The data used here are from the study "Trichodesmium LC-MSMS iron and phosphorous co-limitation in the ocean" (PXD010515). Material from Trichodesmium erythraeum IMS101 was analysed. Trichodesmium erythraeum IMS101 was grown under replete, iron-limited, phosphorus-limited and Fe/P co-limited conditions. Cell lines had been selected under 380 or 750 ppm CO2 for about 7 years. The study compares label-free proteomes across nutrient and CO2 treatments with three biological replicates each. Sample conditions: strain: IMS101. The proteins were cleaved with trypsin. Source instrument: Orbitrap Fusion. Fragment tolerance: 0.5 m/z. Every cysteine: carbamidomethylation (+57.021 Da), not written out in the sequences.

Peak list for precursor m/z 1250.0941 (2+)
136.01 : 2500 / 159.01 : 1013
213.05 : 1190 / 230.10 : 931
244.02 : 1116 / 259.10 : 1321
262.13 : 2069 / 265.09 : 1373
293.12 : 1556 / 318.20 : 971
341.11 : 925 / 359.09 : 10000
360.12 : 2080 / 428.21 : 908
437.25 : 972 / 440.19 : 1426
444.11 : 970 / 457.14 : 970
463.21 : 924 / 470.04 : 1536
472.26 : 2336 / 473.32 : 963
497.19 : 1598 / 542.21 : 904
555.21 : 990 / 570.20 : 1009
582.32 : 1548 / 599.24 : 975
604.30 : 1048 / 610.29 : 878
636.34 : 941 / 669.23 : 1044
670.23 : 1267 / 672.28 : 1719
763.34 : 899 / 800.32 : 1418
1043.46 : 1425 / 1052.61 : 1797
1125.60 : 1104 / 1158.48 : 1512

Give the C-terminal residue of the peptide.
Lysine, written K.

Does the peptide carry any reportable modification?
The answer is no.

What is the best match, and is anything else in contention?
{"YEFGIFTQNIQDGWQAEIPDK": "confident"}

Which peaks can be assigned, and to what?
W immonium at 159.01, y(2)-H2O at 244.02, y(2) at 262.13, a(2) at 265.09, b(2) at 293.12, y(3)-H2O at 341.11, y(3) at 359.09, y(3) isotope at 360.12, b(3) at 440.19, y(4) at 472.26, y(4) isotope at 473.32, b(4) at 497.19, a(5) at 582.32, b(5) at 610.29, y(6) at 672.28, y(7) at 800.32, y(9) at 1043.46, y(10) at 1158.48

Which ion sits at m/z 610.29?
It is b(5) at m/z 610.29: the first 5 residues (YEFGI), charge 1+.

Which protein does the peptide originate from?
Alpha-1,4 glucan phosphorylase (Tery_3694, Q10YB9), residues 165 to 185.

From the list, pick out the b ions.
b2, b3, b4 and b5.